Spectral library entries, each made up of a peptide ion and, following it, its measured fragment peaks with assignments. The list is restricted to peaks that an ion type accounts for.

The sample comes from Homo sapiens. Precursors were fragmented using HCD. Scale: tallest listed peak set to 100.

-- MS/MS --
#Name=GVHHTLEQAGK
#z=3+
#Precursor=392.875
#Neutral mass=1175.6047
mass;height;ion
129.102;100;a2
147.113;69;y1
110.072;62;imm H
130.086;40;y1-NH3
204.134;18;y2
275.172;14;y3
275.125;12;HH internal
510.765;12;y9++
501.759;10;y9-H2O++
514.258;10;b5-H2O
102.055;10;imm E
101.071;10;imm Q
386.203;9;y4-NH3
129.066;9;AG internal
403.227;8;y4
442.235;7;y8++
433.229;7;y8-H2O++
746.411;6;y7
431.215;6;b4
157.097;6;b2
187.108;6;y2-NH3
239.114;6;HT internal
186.124;5;y2-H2O
387.698;5;b7++
385.219;5;y4-H2O
451.727;5;b8++
294.156;5;b3
ID confidence: 0.99

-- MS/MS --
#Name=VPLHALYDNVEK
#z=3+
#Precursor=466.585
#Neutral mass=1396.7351
mass;height;ion
544.771;100;y9++
650.341;84;y11++ isotope
951.476;78;y8
767.354;66;y6
110.071;65;imm H
649.838;58;y11++
880.436;50;y7
348.201;47;PLH internal
136.075;46;imm Y
604.293;38;y5
419.240;37;PLHA internal
489.267;33;y4
129.102;33;y1-H2O
258.145;29;y2-H2O
147.112;27;y1
532.323;25;PLHAL internal
433.562;23;y11+++
276.155;23;y2
130.086;22;y1-NH3
601.316;20;y10++
1088.537;19;y9
322.187;18;LHA internal
375.222;11;y3
518.307;11;b5
169.133;10;a2
ID confidence: 0.99

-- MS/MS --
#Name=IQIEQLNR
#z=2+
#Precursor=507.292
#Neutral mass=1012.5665
mass;height;ion
772.432;100;y6
242.150;57;b2
659.348;35;y5
225.123;22;b2-NH3
530.305;17;y4
883.465;8;y7-NH3
289.162;7;y2
402.247;7;y3
175.119;7;y1
355.235;5;b3
900.494;5;y7
755.406;4;y6-NH3
441.744;4;y7-H2O++
371.193;3;QIE internal
214.155;3;a2
215.140;2;IE-CO internal
641.336;2;y5-H2O
258.108;2;EQ internal
513.282;2;y4-NH3
642.327;2;y5-NH3
240.098;2;EQ-H2O internal
512.294;2;y4-H2O
243.134;1;IE internal
353.182;1;QIE-H2O internal
385.220;1;y3-NH3
484.277;1;b4
272.135;1;y2-NH3
ID confidence: 0.99